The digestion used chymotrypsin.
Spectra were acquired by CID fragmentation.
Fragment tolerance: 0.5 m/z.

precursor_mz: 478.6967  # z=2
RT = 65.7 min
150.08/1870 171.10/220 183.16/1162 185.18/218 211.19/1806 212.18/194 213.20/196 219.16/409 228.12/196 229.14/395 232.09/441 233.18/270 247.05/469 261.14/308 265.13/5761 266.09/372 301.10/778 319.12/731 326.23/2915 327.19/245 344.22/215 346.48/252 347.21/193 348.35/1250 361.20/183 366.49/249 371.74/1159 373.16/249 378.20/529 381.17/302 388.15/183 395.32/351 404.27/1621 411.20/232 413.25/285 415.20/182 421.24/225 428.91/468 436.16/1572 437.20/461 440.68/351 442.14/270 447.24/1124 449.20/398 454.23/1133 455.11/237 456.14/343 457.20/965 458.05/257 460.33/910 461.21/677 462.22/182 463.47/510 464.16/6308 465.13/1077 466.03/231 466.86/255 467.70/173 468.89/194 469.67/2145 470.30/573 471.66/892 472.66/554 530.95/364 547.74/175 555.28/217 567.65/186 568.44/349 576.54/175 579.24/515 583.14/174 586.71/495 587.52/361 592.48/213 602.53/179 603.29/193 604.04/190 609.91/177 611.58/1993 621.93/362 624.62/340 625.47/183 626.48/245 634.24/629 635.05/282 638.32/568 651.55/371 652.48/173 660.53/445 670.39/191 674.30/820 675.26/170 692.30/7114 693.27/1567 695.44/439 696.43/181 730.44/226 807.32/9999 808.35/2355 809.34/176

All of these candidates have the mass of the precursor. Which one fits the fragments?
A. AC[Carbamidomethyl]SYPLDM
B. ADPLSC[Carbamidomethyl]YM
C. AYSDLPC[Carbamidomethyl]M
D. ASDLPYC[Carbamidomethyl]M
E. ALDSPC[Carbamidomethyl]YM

A fits best.

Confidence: 0.99
Assignments:
y1 150.08
b2 232.09
y2-H2O 247.05
y2 265.13
b3-H2O 301.10
b3 319.12
y3 378.20
a4 454.23
y4-H2O 457.20
y4-H2O isotope 458.05
b4-H2O 464.16
b4-H2O isotope 465.13
precursor-H2O^2+ 469.67
b5 579.24
y5 638.32
b6-H2O 674.30
b6-H2O isotope 675.26
b6 692.30
b6 isotope 693.27
b7 807.32
b7 isotope 808.35